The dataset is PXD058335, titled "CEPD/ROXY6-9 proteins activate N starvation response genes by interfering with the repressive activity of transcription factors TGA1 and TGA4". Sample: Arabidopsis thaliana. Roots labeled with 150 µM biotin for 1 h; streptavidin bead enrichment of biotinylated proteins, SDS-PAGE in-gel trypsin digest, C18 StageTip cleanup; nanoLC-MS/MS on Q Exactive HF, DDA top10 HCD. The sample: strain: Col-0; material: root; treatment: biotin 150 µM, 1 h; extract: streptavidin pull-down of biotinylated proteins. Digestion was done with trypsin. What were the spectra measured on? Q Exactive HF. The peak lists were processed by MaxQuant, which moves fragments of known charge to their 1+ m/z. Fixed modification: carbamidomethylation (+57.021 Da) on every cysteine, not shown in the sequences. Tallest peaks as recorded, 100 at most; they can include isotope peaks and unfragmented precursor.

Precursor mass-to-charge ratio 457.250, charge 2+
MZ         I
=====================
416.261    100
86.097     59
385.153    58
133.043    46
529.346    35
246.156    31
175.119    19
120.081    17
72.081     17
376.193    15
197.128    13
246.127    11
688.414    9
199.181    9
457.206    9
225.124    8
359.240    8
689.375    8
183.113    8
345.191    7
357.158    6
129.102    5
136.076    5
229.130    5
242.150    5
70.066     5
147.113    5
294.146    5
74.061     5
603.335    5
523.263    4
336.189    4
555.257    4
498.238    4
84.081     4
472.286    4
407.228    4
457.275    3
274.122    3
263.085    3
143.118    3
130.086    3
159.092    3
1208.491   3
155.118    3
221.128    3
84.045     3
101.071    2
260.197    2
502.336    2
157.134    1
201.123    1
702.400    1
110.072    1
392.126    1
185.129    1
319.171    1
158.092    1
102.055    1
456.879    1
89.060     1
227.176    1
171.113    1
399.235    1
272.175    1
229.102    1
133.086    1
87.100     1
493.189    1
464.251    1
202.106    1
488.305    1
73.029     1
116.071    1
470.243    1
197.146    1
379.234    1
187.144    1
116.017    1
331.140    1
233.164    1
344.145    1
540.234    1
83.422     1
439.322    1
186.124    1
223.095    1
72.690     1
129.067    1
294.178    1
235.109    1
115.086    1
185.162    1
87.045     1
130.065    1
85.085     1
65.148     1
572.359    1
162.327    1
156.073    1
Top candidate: [-17.0265]-QLCLGIAR
Est. probability: 0.99
Modified residues: cyclisation to pyroglutamate on the N-terminus
Calculated monoisotopic mass: 912.4851 Da
Matched intensity: 69%
Bond coverage: 6 of 7
What each peak is: a1 at 84.045; imm(L/I) at 86.097; imm(L/I) 13C at 87.100; imm(Q) at 101.071; imm(C(cam)) at 133.043; int LG-28 at 143.118; int IA-28 at 157.134; y1-17 at 158.092; int LG at 171.113; y1 at 175.119; int IA at 185.129; a2 at 197.128; b2 at 225.124; y2-17 at 229.130; int GIA at 242.150; int LC-28 at 246.127; y2 at 246.156; int LC at 274.122; int CLG at 331.140; y6^2+ at 345.191; a3 at 357.158; y3 at 359.240; b3 at 385.153; y4-17 at 399.235; y4 at 416.261; a4 at 470.243; b4 at 498.238; y5 at 529.346; b5 at 555.257; y6 at 689.375